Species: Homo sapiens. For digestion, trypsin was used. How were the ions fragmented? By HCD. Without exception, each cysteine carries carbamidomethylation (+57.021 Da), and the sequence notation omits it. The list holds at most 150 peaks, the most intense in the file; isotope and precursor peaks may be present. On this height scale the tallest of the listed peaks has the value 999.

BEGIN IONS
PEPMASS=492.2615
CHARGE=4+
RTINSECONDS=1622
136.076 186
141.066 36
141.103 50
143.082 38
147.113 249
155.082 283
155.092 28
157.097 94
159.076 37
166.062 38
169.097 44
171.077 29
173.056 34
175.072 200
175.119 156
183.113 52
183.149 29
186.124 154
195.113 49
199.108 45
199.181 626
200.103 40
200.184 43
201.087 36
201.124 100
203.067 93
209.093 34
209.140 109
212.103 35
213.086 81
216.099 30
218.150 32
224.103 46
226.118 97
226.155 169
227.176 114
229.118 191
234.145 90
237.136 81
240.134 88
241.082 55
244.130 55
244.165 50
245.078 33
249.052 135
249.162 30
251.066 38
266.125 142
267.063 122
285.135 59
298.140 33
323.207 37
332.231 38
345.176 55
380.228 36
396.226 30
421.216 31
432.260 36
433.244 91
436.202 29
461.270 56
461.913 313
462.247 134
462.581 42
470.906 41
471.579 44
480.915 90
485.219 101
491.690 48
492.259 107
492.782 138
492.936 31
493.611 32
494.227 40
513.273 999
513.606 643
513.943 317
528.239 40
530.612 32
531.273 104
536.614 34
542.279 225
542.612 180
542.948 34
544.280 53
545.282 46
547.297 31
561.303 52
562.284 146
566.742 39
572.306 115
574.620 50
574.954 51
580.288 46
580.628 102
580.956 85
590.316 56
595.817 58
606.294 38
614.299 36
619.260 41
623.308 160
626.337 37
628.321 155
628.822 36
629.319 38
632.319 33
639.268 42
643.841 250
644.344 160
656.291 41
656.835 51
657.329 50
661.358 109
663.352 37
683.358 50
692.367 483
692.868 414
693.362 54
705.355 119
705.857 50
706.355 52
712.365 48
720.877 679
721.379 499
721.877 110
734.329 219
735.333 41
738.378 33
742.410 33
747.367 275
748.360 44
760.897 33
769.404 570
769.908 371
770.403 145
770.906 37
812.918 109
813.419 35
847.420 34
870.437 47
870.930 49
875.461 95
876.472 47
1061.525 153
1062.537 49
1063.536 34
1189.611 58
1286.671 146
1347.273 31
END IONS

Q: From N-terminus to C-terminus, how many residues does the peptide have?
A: Residue count: 18.

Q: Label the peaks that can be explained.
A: 147.113 y_1 +K; 432.260 y_3 +RE; 561.303 y_4 +E; 747.367 y_6 +GE; 875.461 y_7 +K; 1061.525 y_9 +GE; 531.273 y_9^2; 1189.611 y_10 +K; 1286.671 y_11 +P; 643.841 y_11^2; 692.367 y_12^2 +P; 461.913 y_12^3; 720.877 y_13^2 +G; 480.915 y_13^3; 769.404 y_14^2 +P; 513.273 y_14^3; 812.918 y_15^2 +S; 542.279 y_15^3; 870.437 y_16^2 +D; 580.628 y_16^3; 227.176 b_2 +LL; 544.280 y_4-17; 683.358 y_12-18^2; 712.365 y_13-17^2; 760.897 y_14-17^2; 199.181 a_2; 155.082 int. PG; 175.072 int. DS-28; 186.124 int. KG; 195.113 int. PP; 201.124 int. LD-28; 203.067 int. DS; 226.155 int. PK; 229.118 int. LD; 323.207 int. PPK; 380.228 int. GPPK; 200.184 a_2 M+1; 462.247 y_12^3 M+1; 462.581 y_12^3 M+2; 513.606 y_14^3 M+1; 513.943 y_14^3 M+2; 542.612 y_15^3 M+1; 542.948 y_15^3 M+2; 644.344 y_11^2 M+1; 692.868 y_12^2 M+1; 721.379 y_13^2 M+1; 721.877 y_13^2 M+2; 769.908 y_14^2 M+1; 770.403 y_14^2 M+2; 770.906 y_14^2 M+3; 813.419 y_15^2 M+1; 876.472 y_7 M+1

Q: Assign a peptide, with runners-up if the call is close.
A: LLDSPGPPKGEKGEEREK 99%